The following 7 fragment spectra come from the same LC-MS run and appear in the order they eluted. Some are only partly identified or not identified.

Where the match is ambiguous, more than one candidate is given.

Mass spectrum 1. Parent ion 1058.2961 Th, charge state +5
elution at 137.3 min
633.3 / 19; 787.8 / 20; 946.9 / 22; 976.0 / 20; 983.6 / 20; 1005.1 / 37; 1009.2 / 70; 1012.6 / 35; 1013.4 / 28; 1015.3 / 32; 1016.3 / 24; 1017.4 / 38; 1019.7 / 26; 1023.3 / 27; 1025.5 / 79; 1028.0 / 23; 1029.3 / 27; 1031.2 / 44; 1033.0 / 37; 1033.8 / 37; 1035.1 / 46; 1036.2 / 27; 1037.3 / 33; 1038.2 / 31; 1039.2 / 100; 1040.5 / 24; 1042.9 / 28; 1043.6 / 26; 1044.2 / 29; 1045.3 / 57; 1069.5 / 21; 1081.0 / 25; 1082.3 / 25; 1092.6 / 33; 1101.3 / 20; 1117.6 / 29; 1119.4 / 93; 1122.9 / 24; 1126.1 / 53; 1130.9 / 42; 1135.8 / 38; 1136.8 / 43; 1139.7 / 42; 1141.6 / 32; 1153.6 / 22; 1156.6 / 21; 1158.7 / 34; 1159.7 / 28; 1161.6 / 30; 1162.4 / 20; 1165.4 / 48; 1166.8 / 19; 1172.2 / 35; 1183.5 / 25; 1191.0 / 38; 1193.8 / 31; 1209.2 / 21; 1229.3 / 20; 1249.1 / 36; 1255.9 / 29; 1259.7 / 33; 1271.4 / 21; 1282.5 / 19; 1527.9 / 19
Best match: no confident match

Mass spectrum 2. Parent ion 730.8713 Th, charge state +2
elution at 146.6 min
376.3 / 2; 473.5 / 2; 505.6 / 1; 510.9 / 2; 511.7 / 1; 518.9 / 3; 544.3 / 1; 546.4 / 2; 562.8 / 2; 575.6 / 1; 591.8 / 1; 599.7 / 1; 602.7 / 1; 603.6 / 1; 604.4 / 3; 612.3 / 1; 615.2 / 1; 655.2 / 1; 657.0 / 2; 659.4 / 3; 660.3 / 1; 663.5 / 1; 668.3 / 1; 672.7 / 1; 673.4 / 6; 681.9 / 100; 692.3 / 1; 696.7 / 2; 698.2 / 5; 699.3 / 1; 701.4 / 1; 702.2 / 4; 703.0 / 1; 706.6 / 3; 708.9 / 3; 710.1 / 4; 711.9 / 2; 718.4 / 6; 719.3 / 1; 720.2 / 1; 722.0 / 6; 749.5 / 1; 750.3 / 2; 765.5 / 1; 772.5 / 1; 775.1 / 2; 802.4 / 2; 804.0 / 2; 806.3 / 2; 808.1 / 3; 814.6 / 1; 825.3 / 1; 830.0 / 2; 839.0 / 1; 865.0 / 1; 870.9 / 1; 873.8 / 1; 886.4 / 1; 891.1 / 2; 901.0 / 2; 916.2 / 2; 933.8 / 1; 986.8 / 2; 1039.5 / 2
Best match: unidentified

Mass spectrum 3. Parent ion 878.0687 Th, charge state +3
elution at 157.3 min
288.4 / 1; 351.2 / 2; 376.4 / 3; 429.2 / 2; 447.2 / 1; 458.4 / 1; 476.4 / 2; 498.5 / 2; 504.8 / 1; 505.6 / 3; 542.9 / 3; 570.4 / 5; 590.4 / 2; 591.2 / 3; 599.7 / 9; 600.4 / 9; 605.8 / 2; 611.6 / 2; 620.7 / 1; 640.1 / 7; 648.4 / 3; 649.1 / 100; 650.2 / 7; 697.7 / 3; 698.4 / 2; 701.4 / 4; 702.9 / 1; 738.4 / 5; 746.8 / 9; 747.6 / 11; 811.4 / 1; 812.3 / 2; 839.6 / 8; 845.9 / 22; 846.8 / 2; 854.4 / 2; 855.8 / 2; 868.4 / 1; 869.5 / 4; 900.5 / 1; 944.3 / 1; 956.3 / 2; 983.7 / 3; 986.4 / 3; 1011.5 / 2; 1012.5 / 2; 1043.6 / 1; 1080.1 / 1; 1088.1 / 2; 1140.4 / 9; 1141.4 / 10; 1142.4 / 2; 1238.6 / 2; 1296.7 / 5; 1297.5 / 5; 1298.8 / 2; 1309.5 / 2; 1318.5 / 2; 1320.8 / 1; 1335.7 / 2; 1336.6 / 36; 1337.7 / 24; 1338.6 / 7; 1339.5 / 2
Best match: [+229.1629]-ASLS[+79.9663]PMDEPVPDSES[+79.9663]PVEK[+229.1629]
Match probability: 65%
Alternative assignments: [+229.1629]-AS[+79.9663]LSPMDEPVPDSES[+79.9663]PVEK[+229.1629] - 25%
Localization is not certain.
Matched peaks, taking the likeliest candidate:
288.4 / 1 "unknown"; 351.2 / 2 "y4(2+)"; 376.4 / 3 "y1"; 429.2 / 2 "unknown"; 447.2 / 1 "unknown"; 458.4 / 1 "unknown"; 476.4 / 2 "unknown"; 498.5 / 2 "unknown"; 504.8 / 1 "unknown"; 505.6 / 3 "unknown"; 542.9 / 3 "y7(2+)"; 570.4 / 5 "unknown"; 590.4 / 2 "unknown"; 591.2 / 3 "unknown"; 599.7 / 9 "y9-98(2+)"; 600.4 / 9 "y8(2+)"; 605.8 / 2 "unknown"; 611.6 / 2 "unknown"; 620.7 / 1 "unknown"; 640.1 / 7 "unknown"; 648.4 / 3 "unknown"; 649.1 / 100 "y9(2+)"; 650.2 / 7 "unknown"; 697.7 / 3 "unknown"; 698.4 / 2 "unknown"; 701.4 / 4 "y4"; 702.9 / 1 "unknown"; 738.4 / 5 "unknown"; 746.8 / 9 "y11(2+)"; 747.6 / 11 "unknown"; 811.4 / 1 "unknown"; 812.3 / 2 "unknown"; 839.6 / 8 "unknown"; 845.9 / 22 "prec-98(3+)"; 846.8 / 2 "unknown"; 854.4 / 2 "unknown"; 855.8 / 2 "unknown"; 868.4 / 1 "unknown"; 869.5 / 4 "unknown"; 900.5 / 1 "unknown"; 944.3 / 1 "unknown"; 956.3 / 2 "unknown"; 983.7 / 3 "unknown"; 986.4 / 3 "y7-98"; 1011.5 / 2 "b7"; 1012.5 / 2 "unknown"; 1043.6 / 1 "unknown"; 1080.1 / 1 "unknown"; 1088.1 / 2 "unknown"; 1140.4 / 9 "b8"; 1141.4 / 10 "unknown"; 1142.4 / 2 "unknown"; 1238.6 / 2 "b10-98"; 1296.7 / 5 "y9"; 1297.5 / 5 "y9 13C"; 1298.8 / 2 "unknown"; 1309.5 / 2 "unknown"; 1318.5 / 2 "unknown"; 1320.8 / 1 "unknown"; 1335.7 / 2 "b11-98"; 1336.6 / 36 "b10"; 1337.7 / 24 "b10 13C"; 1338.6 / 7 "unknown"; 1339.5 / 2 "unknown"

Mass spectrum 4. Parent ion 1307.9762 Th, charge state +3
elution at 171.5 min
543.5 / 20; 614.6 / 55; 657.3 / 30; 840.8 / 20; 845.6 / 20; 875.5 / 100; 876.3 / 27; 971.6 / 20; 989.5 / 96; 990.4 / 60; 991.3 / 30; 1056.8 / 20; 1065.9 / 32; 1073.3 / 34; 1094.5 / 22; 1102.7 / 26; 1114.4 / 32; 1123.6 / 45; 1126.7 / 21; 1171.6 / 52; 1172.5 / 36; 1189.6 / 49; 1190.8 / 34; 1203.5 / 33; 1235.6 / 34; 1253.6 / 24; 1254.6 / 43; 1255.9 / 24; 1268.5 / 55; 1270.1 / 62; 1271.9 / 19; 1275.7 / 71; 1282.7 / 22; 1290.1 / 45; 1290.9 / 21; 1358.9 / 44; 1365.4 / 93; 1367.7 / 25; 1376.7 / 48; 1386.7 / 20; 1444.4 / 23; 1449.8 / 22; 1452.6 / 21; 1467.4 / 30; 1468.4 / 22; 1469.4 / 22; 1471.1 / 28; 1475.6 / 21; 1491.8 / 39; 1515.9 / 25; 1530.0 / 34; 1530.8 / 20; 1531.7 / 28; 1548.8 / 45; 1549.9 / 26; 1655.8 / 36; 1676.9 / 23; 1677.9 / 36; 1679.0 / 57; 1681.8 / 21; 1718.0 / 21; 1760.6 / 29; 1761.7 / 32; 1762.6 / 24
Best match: [+229.1629]-AELAPETTETPVET[+79.9663]PETVQATDLSLNPEEGSK[+229.1629]
Match probability: 30%
Alternative assignments: [+229.1629]-AELAPETTET[+79.9663]PVETPETVQATDLSLNPEEGSK[+229.1629] - 30%; [+229.1629]-AELAPETT[+79.9663]ETPVETPETVQATDLSLNPEEGSK[+229.1629] - 10%; [+229.1629]-AELAPET[+79.9663]TETPVETPETVQATDLSLNPEEGSK[+229.1629] - 10%
Localization is not certain.
Matched peaks, taking the likeliest candidate:
543.5 / 20 "b3"; 614.6 / 55 "unknown"; 657.3 / 30 "unknown"; 840.8 / 20 "unknown"; 845.6 / 20 "unknown"; 875.5 / 100 "y6"; 876.3 / 27 "y6 13C"; 971.6 / 20 "unknown"; 989.5 / 96 "y7"; 990.4 / 60 "y7 13C"; 991.3 / 30 "unknown"; 1056.8 / 20 "unknown"; 1065.9 / 32 "unknown"; 1073.3 / 34 "unknown"; 1094.5 / 22 "unknown"; 1102.7 / 26 "y8"; 1114.4 / 32 "unknown"; 1123.6 / 45 "unknown"; 1126.7 / 21 "unknown"; 1171.6 / 52 "b9"; 1172.5 / 36 "b9 13C"; 1189.6 / 49 "y9"; 1190.8 / 34 "y9 13C"; 1203.5 / 33 "unknown"; 1235.6 / 34 "unknown"; 1253.6 / 24 "unknown"; 1254.6 / 43 "b10-18"; 1255.9 / 24 "unknown"; 1268.5 / 55 "unknown"; 1270.1 / 62 "unknown"; 1271.9 / 19 "unknown"; 1275.7 / 71 "prec-98(3+)"; 1282.7 / 22 "unknown"; 1290.1 / 45 "unknown"; 1290.9 / 21 "unknown"; 1358.9 / 44 "unknown"; 1365.4 / 93 "unknown"; 1367.7 / 25 "unknown"; 1376.7 / 48 "unknown"; 1386.7 / 20 "unknown"; 1444.4 / 23 "unknown"; 1449.8 / 22 "unknown"; 1452.6 / 21 "unknown"; 1467.4 / 30 "b25(2+)"; 1468.4 / 22 "unknown"; 1469.4 / 22 "unknown"; 1471.1 / 28 "unknown"; 1475.6 / 21 "b26-98(2+)"; 1491.8 / 39 "unknown"; 1515.9 / 25 "unknown"; 1530.0 / 34 "unknown"; 1530.8 / 20 "unknown"; 1531.7 / 28 "unknown"; 1548.8 / 45 "unknown"; 1549.9 / 26 "unknown"; 1655.8 / 36 "unknown"; 1676.9 / 23 "unknown"; 1677.9 / 36 "unknown"; 1679.0 / 57 "unknown"; 1681.8 / 21 "unknown"; 1718.0 / 21 "y14"; 1760.6 / 29 "unknown"; 1761.7 / 32 "unknown"; 1762.6 / 24 "unknown"

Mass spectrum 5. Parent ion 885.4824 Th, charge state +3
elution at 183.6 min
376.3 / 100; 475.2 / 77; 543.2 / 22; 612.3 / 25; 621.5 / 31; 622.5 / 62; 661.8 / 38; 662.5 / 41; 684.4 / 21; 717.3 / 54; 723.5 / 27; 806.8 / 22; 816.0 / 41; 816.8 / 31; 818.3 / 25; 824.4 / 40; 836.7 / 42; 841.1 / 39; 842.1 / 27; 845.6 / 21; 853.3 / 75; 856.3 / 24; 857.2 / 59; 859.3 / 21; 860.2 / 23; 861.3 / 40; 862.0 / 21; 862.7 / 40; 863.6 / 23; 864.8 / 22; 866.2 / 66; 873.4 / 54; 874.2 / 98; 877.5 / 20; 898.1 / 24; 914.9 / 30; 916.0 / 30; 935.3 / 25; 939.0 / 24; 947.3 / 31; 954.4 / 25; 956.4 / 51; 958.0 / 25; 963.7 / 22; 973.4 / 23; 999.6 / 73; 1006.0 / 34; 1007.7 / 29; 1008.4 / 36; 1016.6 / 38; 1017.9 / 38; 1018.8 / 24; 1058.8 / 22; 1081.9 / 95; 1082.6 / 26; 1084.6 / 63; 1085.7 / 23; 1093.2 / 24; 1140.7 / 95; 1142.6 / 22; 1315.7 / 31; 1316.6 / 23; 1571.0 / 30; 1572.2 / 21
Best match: [+229.1629]-EILVGDVGQTVDDPYTTFVK[+229.1629]
Match probability: 90%
Matched peaks:
376.3 / 100 "y1"; 475.2 / 77 "y2"; 543.2 / 22 "unknown"; 612.3 / 25 "b10-18(2+)"; 621.5 / 31 "b10(2+)"; 622.5 / 62 "y3"; 661.8 / 38 "unknown"; 662.5 / 41 "unknown"; 684.4 / 21 "b4"; 717.3 / 54 "unknown"; 723.5 / 27 "y4"; 806.8 / 22 "unknown"; 816.0 / 41 "unknown"; 816.8 / 31 "unknown"; 818.3 / 25 "unknown"; 824.4 / 40 "y5"; 836.7 / 42 "unknown"; 841.1 / 39 "unknown"; 842.1 / 27 "unknown"; 845.6 / 21 "unknown"; 853.3 / 75 "unknown"; 856.3 / 24 "unknown"; 857.2 / 59 "unknown"; 859.3 / 21 "unknown"; 860.2 / 23 "unknown"; 861.3 / 40 "unknown"; 862.0 / 21 "unknown"; 862.7 / 40 "unknown"; 863.6 / 23 "unknown"; 864.8 / 22 "unknown"; 866.2 / 66 "unknown"; 873.4 / 54 "unknown"; 874.2 / 98 "unknown"; 877.5 / 20 "unknown"; 898.1 / 24 "unknown"; 914.9 / 30 "unknown"; 916.0 / 30 "b15(2+)"; 935.3 / 25 "unknown"; 939.0 / 24 "unknown"; 947.3 / 31 "unknown"; 954.4 / 25 "unknown"; 956.4 / 51 "unknown"; 958.0 / 25 "unknown"; 963.7 / 22 "unknown"; 973.4 / 23 "unknown"; 999.6 / 73 "unknown"; 1006.0 / 34 "unknown"; 1007.7 / 29 "unknown"; 1008.4 / 36 "unknown"; 1016.6 / 38 "unknown"; 1017.9 / 38 "unknown"; 1018.8 / 24 "unknown"; 1058.8 / 22 "unknown"; 1081.9 / 95 "unknown"; 1082.6 / 26 "unknown"; 1084.6 / 63 "y7"; 1085.7 / 23 "y7 13C"; 1093.2 / 24 "unknown"; 1140.7 / 95 "b9"; 1142.6 / 22 "unknown"; 1315.7 / 31 "unknown"; 1316.6 / 23 "unknown"; 1571.0 / 30 "unknown"; 1572.2 / 21 "unknown"

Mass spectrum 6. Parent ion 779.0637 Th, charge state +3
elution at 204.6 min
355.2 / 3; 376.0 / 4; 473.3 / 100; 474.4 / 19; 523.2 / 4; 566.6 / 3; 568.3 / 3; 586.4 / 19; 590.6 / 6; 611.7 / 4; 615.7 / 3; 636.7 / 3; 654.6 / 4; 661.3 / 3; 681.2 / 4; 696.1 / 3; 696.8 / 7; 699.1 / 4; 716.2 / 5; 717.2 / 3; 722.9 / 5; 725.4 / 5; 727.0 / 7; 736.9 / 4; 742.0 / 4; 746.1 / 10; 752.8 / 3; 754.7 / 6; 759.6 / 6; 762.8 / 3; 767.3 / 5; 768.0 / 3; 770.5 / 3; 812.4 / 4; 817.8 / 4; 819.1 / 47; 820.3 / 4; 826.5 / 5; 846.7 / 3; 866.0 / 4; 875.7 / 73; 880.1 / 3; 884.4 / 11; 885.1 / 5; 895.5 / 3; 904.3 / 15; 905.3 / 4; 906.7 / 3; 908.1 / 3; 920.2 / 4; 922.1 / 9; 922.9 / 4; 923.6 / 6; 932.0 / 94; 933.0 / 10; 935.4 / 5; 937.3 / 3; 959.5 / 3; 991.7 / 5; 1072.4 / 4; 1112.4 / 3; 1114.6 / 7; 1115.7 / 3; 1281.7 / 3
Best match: none found

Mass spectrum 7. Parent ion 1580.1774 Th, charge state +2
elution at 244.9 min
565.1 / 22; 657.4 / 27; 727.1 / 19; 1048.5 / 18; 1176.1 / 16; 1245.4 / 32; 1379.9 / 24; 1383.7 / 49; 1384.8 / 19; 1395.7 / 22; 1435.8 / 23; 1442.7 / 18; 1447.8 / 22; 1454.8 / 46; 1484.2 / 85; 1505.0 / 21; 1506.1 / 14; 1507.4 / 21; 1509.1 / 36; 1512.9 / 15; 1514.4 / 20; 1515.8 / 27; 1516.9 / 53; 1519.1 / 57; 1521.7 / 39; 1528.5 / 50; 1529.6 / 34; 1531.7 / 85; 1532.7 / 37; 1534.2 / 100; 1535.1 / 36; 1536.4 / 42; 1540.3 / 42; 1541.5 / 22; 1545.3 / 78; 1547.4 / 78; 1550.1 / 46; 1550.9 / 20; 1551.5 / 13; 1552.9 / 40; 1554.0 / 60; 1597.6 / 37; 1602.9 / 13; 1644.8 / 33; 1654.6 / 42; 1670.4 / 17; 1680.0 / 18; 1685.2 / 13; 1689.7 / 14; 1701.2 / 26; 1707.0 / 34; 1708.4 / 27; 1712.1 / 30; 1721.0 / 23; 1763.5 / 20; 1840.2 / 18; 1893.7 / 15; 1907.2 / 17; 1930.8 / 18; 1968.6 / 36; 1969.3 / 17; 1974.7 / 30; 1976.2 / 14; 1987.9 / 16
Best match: no confident match

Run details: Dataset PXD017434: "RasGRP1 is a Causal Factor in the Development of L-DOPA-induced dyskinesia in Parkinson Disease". The sample under study is from Mus musculus. Sample conditions: material: striatum; treatment: L-DOPA; extract: phosphopeptide enrichment (Fe-NTA). Digestion: trypsin. The mass spectrometer used was Orbitrap Fusion, with CID as the fragmentation method. Expect fragment mass errors of up to 0.5 m/z.